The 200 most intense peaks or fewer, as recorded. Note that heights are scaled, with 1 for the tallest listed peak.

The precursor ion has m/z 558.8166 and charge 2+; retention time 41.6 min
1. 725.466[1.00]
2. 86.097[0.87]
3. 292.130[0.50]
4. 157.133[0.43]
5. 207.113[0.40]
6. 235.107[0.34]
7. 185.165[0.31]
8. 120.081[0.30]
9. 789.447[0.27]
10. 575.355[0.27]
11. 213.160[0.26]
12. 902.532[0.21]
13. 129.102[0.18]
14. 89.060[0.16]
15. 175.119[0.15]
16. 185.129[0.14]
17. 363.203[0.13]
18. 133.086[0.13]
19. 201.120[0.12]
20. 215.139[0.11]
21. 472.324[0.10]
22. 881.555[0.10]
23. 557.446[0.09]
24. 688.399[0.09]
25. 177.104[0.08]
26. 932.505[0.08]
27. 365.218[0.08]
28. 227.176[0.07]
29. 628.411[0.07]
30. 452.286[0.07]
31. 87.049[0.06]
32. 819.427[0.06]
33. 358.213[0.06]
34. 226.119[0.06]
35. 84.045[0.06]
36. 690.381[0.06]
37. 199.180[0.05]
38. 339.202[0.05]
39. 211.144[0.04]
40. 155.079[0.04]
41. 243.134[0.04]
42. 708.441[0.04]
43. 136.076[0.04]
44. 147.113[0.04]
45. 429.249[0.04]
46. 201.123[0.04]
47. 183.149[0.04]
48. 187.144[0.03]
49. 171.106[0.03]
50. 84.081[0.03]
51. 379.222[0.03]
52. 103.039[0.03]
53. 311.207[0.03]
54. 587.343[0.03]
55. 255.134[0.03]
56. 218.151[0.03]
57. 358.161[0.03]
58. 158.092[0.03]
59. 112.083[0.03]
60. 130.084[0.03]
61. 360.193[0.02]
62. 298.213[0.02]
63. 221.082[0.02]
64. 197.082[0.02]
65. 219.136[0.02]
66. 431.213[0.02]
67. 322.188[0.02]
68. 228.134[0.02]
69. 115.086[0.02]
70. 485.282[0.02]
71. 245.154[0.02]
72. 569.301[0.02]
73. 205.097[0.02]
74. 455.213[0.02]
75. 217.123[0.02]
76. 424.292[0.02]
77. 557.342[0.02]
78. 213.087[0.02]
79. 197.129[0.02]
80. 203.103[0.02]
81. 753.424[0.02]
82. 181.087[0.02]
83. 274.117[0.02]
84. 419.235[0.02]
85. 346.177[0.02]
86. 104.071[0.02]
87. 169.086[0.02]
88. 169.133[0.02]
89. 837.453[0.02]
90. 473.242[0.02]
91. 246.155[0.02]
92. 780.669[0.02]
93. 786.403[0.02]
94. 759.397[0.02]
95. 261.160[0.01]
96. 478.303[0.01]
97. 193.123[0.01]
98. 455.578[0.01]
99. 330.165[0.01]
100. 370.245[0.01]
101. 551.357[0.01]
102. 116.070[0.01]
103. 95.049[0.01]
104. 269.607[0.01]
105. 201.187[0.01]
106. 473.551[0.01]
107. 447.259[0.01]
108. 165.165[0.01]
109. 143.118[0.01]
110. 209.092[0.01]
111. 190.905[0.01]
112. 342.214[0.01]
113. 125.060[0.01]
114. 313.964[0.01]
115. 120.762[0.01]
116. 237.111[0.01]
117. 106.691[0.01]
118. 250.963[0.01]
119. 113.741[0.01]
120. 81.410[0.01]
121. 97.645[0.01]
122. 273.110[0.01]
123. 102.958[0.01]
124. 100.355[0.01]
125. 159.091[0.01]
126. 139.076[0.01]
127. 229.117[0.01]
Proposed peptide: AILEDPLFAK - very strong, 99%
Mass error: -3.6 ppm
Ion assignments:
84.05	imm E-H2O
84.08	imm K-NH3
86.10	imm L/I
120.08	imm F
129.10	y1-H2O+
130.08	y1-NH3+
147.11	y1+
157.13	a2+
185.13	b2+
201.12	y2-NH3+
218.15	y2+
298.21	b3+
358.16	int. LED
358.21	int. PLF
365.22	y3+
429.25	int. PLFA
455.21	int. LEDP
473.24	int. DPLF
478.30	y4+
575.36	y5+
690.38	y6+
819.43	y7+
932.51	y8+
Another precursor seems to contribute: VLITTDLLAR (2+), giving y1+ 175.12, b2+ 213.16, y2+ 246.16, y4+ 472.32, y6+ 688.40, y7+ 789.45, y8+ 902.53

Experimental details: Experimental condition: organism: Physcomitrella patens. Proteins were proteolysed with trypsin. Mass spectrometer used: Q Exactive.